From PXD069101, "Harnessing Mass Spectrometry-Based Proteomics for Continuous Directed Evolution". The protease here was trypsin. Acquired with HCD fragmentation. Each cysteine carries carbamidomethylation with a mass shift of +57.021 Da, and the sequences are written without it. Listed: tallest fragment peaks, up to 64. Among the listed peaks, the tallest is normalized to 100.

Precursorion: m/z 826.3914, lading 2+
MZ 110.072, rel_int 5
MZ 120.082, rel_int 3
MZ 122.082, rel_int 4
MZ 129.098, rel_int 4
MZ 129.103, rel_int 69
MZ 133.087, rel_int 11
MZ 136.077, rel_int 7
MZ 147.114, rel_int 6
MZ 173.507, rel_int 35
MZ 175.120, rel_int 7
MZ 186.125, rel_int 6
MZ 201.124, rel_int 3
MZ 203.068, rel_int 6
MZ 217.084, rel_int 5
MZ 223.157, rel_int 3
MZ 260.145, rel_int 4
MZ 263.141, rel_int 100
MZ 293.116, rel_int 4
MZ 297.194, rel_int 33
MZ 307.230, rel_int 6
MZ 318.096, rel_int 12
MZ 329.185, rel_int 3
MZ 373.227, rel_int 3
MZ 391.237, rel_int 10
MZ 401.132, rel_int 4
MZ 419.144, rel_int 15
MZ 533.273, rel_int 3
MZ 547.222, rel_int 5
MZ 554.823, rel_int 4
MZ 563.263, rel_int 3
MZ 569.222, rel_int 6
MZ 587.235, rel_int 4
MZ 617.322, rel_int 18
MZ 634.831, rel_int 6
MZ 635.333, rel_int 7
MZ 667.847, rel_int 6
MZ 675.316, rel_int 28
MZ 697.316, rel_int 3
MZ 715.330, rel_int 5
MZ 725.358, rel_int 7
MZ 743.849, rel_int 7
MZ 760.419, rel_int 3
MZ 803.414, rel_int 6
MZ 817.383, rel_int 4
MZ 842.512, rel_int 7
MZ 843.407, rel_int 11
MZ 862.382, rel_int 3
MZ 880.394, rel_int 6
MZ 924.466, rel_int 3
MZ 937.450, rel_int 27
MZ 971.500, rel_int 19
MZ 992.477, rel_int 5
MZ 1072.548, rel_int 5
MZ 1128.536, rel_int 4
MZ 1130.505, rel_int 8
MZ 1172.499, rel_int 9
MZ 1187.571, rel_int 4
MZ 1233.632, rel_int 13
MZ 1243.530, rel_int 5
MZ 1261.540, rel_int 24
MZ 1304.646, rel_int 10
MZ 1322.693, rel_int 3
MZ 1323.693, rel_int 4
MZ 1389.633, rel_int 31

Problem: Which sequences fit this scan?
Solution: {"SDDTPAKPSSSGMKPF": "confident"}

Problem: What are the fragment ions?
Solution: imm F (120.082), b2+ (203.068), internal DT (217.084), internal MK (260.145), y2+ (263.141), internal PAK (297.194), b3+ (318.096), y3-H2O+ (373.227), y3+ (391.237), b4-H2O+ (401.132), b4+ (419.144), y10++ (533.273), internal PSSSGM (547.222), b6-H2O+ (569.222), b6+ (587.235), y12++ (617.322), y13++ (667.847), b7-H2O+ (697.316), b7+ (715.330), y14++ (725.358), b15++ (743.849), parent-H2O++ (817.383), y9+ (937.450), b12+ (1130.505), y12+ (1233.632), b13-H2O+ (1243.530), b13+ (1261.540), b14+ (1389.633)

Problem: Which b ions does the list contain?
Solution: b2, b3, b4, b6, b7, b12, b13, b14 and b15.

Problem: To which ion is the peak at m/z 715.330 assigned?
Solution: m/z 715.330 is labelled b7+, which refers to the first 7 residues (SDDTPAK), charge 1+.